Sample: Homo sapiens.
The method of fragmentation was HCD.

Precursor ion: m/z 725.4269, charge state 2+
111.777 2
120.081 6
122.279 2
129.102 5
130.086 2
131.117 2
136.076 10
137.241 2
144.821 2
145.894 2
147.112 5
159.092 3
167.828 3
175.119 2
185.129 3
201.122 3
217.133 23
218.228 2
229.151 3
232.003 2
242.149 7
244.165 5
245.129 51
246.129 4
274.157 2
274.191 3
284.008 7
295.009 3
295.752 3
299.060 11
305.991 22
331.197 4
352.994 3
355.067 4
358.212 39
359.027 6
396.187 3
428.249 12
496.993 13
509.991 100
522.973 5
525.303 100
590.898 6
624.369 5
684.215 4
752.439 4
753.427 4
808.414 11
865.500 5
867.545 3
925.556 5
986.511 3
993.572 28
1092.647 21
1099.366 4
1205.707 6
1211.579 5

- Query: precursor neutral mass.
  It comes to 1448.839 Da, via (m/z − 1.00728) × 2.

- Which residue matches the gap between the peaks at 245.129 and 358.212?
  The spacing of 113.083 matches leucine or isoleucine (L/I), whose residue mass is 113.084.

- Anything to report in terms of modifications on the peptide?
  The answer is no.

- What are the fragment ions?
  F immonium (120.081), y1-H2O (129.102), y1-NH3 (130.086), y1 (147.112), int. AL (185.129), a2 (217.133), int. LQ (242.149), b2 (245.129), y3 (331.197), b3 (358.212), y4 (428.249), y5 (525.303), y6 (624.369), y7 (752.439), y8 (865.500), b9 (925.556), y10 (993.572), y11 (1092.647), y12 (1205.707)

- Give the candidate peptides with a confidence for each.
  PFIVGALQVPPPSK, 99%

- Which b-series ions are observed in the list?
  b2, b3 and b9.

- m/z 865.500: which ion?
  You are looking at y8 at m/z 865.500, which corresponds to the last 8 residues (LQVPPPSK), charge 1+.

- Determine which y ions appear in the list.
  y1, y3, y4, y5, y6, y7, y8, y10, y11 and y12.